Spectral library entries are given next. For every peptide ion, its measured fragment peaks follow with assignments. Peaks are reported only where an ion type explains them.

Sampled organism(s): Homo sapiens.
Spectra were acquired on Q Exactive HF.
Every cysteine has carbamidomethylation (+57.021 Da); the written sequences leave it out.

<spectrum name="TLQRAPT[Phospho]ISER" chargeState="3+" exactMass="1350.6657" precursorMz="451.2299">
<mass_to_charge>101.071 102.055 112.087 157.108 158.092 175.119 187.144 215.139 285.167 342.688 374.167 391.193 418.574 456.256 504.278 520.286 570.340 576.827 587.315 684.368 755.404</mass_to_charge>
<ab>0.18 0.04 0.13 0.08 0.08 0.32 1.00 0.07 0.06 0.03 0.03 0.12 0.13 0.18 0.09 1.00 0.03 0.25 0.13 0.12 0.11</ab>
<ann>"immonium Q" "immonium E" "immonium R-NH3" "y_1-H2O+" "y_1-NH3+" "y_1+" "a_2+" "b_2+" "int. QR" "y_6-H3PO4++" "y_3-NH3+" "y_3+" "p-H3PO4+++" "y_8-H3PO4++" "y_4+" "y_9-H3PO4++" "b_5+" "y_10-H3PO4++" "y_5-H3PO4+" "y_6-H3PO4+" "y_7-H3PO4+"</ann>
</spectrum>
Estimated confidence: 0.99

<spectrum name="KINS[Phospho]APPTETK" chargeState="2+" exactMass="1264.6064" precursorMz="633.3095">
<mass_to_charge>101.108 102.056 129.102 130.087 147.113 230.150 248.161 425.204 496.287 575.305 584.324 672.358 743.390 812.414 926.459</mass_to_charge>
<ab>0.09 0.12 1.00 0.12 0.23 0.07 0.20 0.11 0.14 0.06 0.39 0.35 0.11 0.08 0.31</ab>
<ann>"a_1+" "immonium E" "y_1-H2O+" "y_1-NH3+" "y_1+" "y_2-H2O+" "y_2+" "int. PPTE" "b_5-H3PO4+" "y_5+" "p-H3PO4++" "y_6+" "y_7+" "y_8-H3PO4+" "y_9-H3PO4+"</ann>
</spectrum>
Estimated confidence: 0.99